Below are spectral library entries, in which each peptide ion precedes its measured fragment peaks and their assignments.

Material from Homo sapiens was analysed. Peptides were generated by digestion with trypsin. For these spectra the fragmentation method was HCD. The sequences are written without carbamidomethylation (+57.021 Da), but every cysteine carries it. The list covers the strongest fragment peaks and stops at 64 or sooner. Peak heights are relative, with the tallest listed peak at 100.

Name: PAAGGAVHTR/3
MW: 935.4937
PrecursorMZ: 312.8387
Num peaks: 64
110.070 15 Imm-H
110.073 4
115.085 30 internal AA-CO
115.089 8
120.079 25
120.083 6
129.064 7 internal AG
129.101 13
130.085 7
141.064 4
141.101 39 a2+
141.106 6
143.080 18 internal AA
147.111 10
158.091 4 y1-NH3+
169.097 19 b2+
172.096 5
175.118 31 y1+
176.107 7
186.087 24 internal AGG
197.127 4
198.111 8 y3-H2O++
207.116 28 y3++
212.101 4
221.128 5
229.129 11
237.134 5 internal VH
239.113 6 internal HT
240.133 7 b3+
256.650 19 y4++
257.124 22 internal AAGG
259.138 4 y2-NH3+
261.155 13
276.166 49 y2+
283.139 7
292.168 10 y5++
300.165 4
320.679 18 y6++
326.183 4 a5+
328.161 5
334.162 6
340.184 6 y7-H2O++
349.189 39 y7++
354.176 15 b5+
376.182 7
378.186 5
384.708 19 y8++
394.219 4
395.214 8 y3-H2O+
396.198 13 y3-NH3+
397.219 15 a6+
413.224 96 y3+
422.214 8
425.213 13 b6+
477.228 13
512.292 41 y4+
523.261 4
526.297 4
583.329 15 y5+
640.350 30 y6+
679.360 5 y7-H2O+
680.345 9 y7-NH3+
697.372 100 y7+
768.409 16 y8+
Reliability: 99%

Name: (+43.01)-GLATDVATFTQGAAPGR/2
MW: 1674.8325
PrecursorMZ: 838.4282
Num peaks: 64
101.072 10 Imm-Q
120.081 11 Imm-F
129.103 12
136.076 16
147.114 11
166.756 9
175.120 19 y1+
183.115 9
185.093 13
186.124 13 a2+
201.124 87
212.103 11
213.088 64
214.120 71 b2+
216.098 11
217.083 9 internal TD
229.119 87
270.110 12 internal ATD-H2O
285.157 66 b3+
288.121 9 internal ATD
310.177 20
312.168 25 y3-NH3+
326.173 16
329.195 100 y3+
343.198 9
368.194 22 b4-H2O+
381.216 11
386.206 19 b4+
400.232 34 y4+
401.203 10 internal LATD
438.236 13
483.223 29 b5-H2O+
501.233 32 b5+
509.274 23
528.292 24 y6+
600.305 24 b6+
656.351 13 y7+
671.350 13
672.336 15
757.398 38 y8+
819.402 21
820.416 18
901.453 11 b9-H2O+
904.469 34 y9+
929.431 14
934.437 18
981.435 10
1005.516 51 y10+
1018.507 9
1021.467 16
1022.469 24
1028.507 12
1058.534 13 y11-H2O+
1076.552 94 y11+
1118.518 10
1175.629 22 y12+
1180.598 12
1181.089 40
1181.572 14
1205.582 9 b12+
1250.585 10
1290.648 13 y13+
1346.632 14
1391.700 13 y14+
Reliability: 99%

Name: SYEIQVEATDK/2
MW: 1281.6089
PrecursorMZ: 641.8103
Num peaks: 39
129.103 1 y1-H2O+
130.086 1 y1-NH3+
136.076 9 Imm-Y
147.113 2 y1+
160.076 3
178.086 6
197.129 4
215.139 3 internal EI-CO
223.108 100 a2+
225.124 2 internal EI-H2O
242.150 2 internal IQ
243.133 2 internal EI
251.103 43 b2+
262.140 5 y2+
293.113 4 internal YE
353.183 7 internal EIQ-H2O
362.134 3 b3-H2O+
363.187 7 y3+
371.193 2 internal EIQ
380.145 37 b3+
416.214 2 y4-H2O+
434.225 13 y4+
452.250 2
465.234 3 a4+
475.220 2 b4-H2O+
493.230 6 b4+
545.257 4 y5-H2O+
563.267 17 y5+
603.279 1 b5-H2O+
621.287 1 b5+
644.310 1
662.336 24 y6+
720.351 2 b6+
772.384 6 y7-H2O+
773.370 12 y7-NH3+
790.395 25 y7+
903.479 27 y8+
1014.509 3 y9-H2O+
1032.521 25 y9+
Reliability: 99%

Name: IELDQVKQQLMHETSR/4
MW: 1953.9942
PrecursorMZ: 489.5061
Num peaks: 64
110.072 12 Imm-H
129.102 11
136.076 12
175.119 6 y1+
183.113 5
197.129 9
201.123 5 internal LD-CO
215.139 75 a2+
225.123 7 b2-H2O+
229.118 7 internal LD
243.134 31 b2+
244.093 15 internal DQ
315.154 30 y5++
340.150 7
343.160 3 internal DQV
357.177 14 internal LDQ
363.198 17 y3+
380.673 11 y6++
420.733 3
421.253 3
437.218 4 y7++
468.207 7
474.275 3
484.241 3
486.219 4 internal ELDQ
492.241 39 y4+
492.734 5 y8-NH3++
495.593 9 y12+++
498.304 4 internal KQQL
528.263 6
533.936 39 y13+++
556.270 13 y9-H2O++
556.763 18 y9-NH3++
565.274 10 y9++
565.632 5
565.958 9
567.275 6
571.630 91 y14+++
594.344 5
602.967 9
608.641 86
614.644 62 y15+++
620.809 5 y10-NH3++
629.310 100
629.822 16
643.376 3
650.882 5
678.856 29 y11++
712.396 3
733.877 7 y12-H2O++
734.372 16 y12-NH3++
742.881 11 y12++
743.400 5
760.340 35 y6+
791.887 8 y13-NH3++
800.399 38 y13++
823.436 4
840.456 8
873.423 14 y7+
951.486 5
953.530 4
969.508 4
1001.485 12 y8+
1129.539 10 y9+
Reliability: 99%

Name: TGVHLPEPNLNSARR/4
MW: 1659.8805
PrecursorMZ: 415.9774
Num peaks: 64
115.087 4
120.081 9
127.032 11
129.102 12
130.086 4
131.081 3 a2+
136.076 12
147.113 8
156.077 3
157.134 5
159.076 4 b2+
167.107 3
169.086 11
175.119 11 y1+
199.109 5 internal PE-CO
201.124 5
212.102 5 internal PN
223.155 5 internal HL-CO
227.103 6 internal PE
237.134 4 internal VH
244.093 3
251.150 8 internal HL
261.087 4
261.134 5
279.146 4
294.155 14 internal GVH
303.177 3 b6++
309.842 18 y8+++
329.181 3
330.144 4
344.977 4
353.697 3
358.139 4
358.710 8 y6++
367.210 4 a4+
371.136 3
377.193 3 b4-H2O+
382.104 5
385.215 8
395.203 10 b4+
399.127 6
407.242 6 internal GVHL
407.696 4
421.217 5
455.746 9 y8-NH3++
464.259 100 y8++
468.589 5 y12+++
480.290 4 a5+
490.275 4 b5-H2O+
496.240 4
497.274 9
508.287 13 b5+
514.947 4
519.776 8 y9-H2O++
528.782 5 y9++
547.302 5
559.295 10
568.298 3 y10-H2O++
568.795 5 y10-NH3++
577.307 41 y10++
603.350 3
605.349 3
633.848 10 y11++
734.383 5 b7+
Reliability: 99%

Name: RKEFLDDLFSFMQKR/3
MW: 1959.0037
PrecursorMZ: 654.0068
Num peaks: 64
120.081 43 Imm-F
129.102 3
157.108 3 y1-H2O+
175.119 23 y1+
201.123 8 internal LD-CO
207.112 11 internal FS-CO
229.118 5 internal LD
233.164 9 internal FL-CO
235.107 6 internal FS
240.133 4
260.106 4 internal MQ
261.159 4 internal FL
285.203 5 b2+
303.213 6 y2+
323.704 11
344.144 5 internal LDD
355.193 9 y5++
372.212 5
380.246 4
381.221 4
395.215 11 b6++
397.239 4
398.709 14 y6++
414.245 8 b3+
429.246 6
429.725 4
431.271 19 y3+
438.730 6
443.724 5 b7-H2O++
452.729 23 b7++
472.243 12 y7++
486.761 9
495.273 17
503.752 11
509.269 7 b8++
526.264 5
528.786 5 y8++
533.317 4 a4+
545.283 4 y4-NH3+
560.296 4
561.313 8 b4+
562.311 44 y4+
568.805 4
646.403 6 a5+
648.337 5 prec-NH3+++
674.398 9 b5+
676.333 4
692.343 3
709.379 47 y5+
772.400 4 b6-NH3+
778.400 5 y6-H2O+
779.387 9 y6-NH3+
789.423 25 b6+
796.411 100 y6+
886.440 9 b7-H2O+
904.449 48 b7+
925.471 4 y7-H2O+
926.460 5 y7-NH3+
943.479 52 y7+
989.537 3 a8+
1017.533 20 b8+
1051.515 6
1056.563 5 y8+
1164.609 4 b9+
Reliability: 99%